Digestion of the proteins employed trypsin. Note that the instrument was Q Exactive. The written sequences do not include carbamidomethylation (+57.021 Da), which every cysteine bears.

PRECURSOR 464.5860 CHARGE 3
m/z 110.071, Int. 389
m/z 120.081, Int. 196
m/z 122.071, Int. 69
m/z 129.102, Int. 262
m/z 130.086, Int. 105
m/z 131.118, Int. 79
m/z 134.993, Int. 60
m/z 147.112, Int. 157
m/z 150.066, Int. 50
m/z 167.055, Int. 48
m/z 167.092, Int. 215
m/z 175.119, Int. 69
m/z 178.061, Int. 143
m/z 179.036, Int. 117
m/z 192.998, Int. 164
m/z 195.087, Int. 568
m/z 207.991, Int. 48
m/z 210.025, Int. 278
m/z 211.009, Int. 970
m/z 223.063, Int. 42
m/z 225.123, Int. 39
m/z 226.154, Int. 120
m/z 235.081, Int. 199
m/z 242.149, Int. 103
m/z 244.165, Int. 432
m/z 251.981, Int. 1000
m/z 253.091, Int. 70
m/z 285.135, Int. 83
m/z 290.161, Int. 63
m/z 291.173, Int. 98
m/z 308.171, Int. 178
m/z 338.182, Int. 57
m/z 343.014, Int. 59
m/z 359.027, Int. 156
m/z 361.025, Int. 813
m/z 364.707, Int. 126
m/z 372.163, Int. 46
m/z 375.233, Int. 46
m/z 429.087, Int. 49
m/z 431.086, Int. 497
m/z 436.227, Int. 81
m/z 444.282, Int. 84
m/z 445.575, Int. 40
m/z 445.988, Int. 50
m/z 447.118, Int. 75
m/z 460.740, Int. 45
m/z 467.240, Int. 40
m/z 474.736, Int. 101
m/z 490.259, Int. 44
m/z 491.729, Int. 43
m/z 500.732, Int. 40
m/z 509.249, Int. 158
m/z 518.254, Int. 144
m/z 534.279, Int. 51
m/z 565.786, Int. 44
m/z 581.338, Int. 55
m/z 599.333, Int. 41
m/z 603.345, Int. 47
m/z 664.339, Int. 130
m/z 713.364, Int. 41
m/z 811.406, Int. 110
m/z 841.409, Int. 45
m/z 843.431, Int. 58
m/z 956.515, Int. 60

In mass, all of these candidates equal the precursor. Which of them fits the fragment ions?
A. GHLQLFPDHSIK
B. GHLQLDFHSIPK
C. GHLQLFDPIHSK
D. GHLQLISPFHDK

Choose B, GHLQLDFHSIPK. Match counts for b and y ions: 7 for A, 16 for B, 10 for C and 7 for D.

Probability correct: 0.99
Fragment assignments: 110.071 imm H, 120.081 imm F, 129.102 y1-H2O, 130.086 y1-NH3, 147.112 y1, 167.092 a2, 195.087 b2, 226.154 y2-H2O, 244.165 y2, 290.161 b3-H2O, 291.173 y5++, 308.171 b3, 338.182 internal-HSI, 364.707 y6++, 372.163 internal-FHS, 436.227 b4, 444.282 y4, 445.575 y11+++, 474.736 b8++, 509.249 b9-H2O++, 518.254 b9++, 534.279 y9-NH3++, 565.786 b10-H2O++, 581.338 y5, 599.333 y10++, 664.339 b6, 811.406 b7, 843.431 y7, 956.515 y8